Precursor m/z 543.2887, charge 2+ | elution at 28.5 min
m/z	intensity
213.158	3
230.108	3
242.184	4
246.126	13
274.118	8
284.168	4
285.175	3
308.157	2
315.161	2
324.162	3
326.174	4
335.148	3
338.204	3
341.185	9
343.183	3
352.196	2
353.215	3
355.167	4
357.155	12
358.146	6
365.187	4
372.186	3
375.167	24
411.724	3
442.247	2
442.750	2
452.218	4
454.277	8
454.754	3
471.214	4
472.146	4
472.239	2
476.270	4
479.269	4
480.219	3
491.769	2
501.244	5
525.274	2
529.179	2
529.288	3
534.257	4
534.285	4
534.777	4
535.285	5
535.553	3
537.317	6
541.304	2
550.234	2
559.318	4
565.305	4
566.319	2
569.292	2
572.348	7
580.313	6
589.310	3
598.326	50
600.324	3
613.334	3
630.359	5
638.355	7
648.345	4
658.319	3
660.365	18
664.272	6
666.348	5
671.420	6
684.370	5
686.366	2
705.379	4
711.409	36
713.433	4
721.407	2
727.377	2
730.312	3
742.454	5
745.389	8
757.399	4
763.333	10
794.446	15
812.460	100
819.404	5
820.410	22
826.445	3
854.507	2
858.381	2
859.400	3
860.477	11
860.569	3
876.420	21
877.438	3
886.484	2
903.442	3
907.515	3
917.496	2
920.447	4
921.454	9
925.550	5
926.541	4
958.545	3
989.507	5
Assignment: C[Carbamidomethyl]LTLGSLGHK
Assignment confidence: firm
Modified residues: carbamidomethylation on C1 | Molecular formula: C46H80N14O14S | Monoisotopic mass: 1084.5699 Da | Cleavages seen: 8 of 9 | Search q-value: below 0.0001 | Protein match: E3 ubiquitin-protein ligase RNF213 (RNF213, Q63HN8) | Protein positions: 1881-1890 | Species: Homo sapiens
What each peak is: a2 = 246.126, b2 = 274.118, y2 = 284.168, int GSLG = 315.161, y3-NH3 = 324.162, y3 = 341.185, b3-H2O = 357.155, b3 = 375.167, y4 = 454.277, y9-NH3²⁺ = 454.754, p-H2O²⁺ = 534.285, p-NH3²⁺ = 534.777, y5 = 541.304, y6-H2O = 580.313, y6 = 598.326, y7 = 711.409, b7-H2O = 727.377, b7 = 745.389, y8-H2O = 794.446, y8 = 812.460, y9-H2O = 907.515, b9-H2O = 921.454, y9 = 925.550

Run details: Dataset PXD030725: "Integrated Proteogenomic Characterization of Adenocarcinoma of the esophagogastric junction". The sample derives from Homo sapiens. Recorded for this sample: material: esophagogastric junction tissue. The proteins were cleaved with trypsin. The instrument in this experiment was autoflex.